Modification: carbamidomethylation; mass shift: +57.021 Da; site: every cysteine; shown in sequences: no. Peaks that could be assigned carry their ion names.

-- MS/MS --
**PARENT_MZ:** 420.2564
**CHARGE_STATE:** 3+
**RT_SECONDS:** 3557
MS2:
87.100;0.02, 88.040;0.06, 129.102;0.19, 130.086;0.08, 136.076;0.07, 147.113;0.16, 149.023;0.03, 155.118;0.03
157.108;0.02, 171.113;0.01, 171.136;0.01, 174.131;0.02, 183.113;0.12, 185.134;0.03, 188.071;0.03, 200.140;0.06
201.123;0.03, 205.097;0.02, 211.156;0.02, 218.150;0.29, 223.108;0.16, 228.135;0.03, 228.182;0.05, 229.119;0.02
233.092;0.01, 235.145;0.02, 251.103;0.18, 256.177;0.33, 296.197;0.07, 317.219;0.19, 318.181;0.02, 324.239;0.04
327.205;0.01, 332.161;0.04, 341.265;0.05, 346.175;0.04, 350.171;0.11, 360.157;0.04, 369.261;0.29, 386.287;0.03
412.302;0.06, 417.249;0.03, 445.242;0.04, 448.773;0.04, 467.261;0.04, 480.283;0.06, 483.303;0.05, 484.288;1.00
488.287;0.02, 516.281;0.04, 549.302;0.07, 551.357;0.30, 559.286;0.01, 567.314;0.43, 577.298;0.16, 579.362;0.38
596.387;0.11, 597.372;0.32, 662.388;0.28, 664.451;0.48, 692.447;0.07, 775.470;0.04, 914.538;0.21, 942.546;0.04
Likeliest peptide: not identified

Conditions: Species: Sordaria macrospora. The sample: strain: R19027 (wild type); genotype: wild type; genome: PRJNA391581; material: mycelium; time: 7 days; medium: BMM liquid medium; method: trypsin digestion, pH 8. Protease used: trypsin.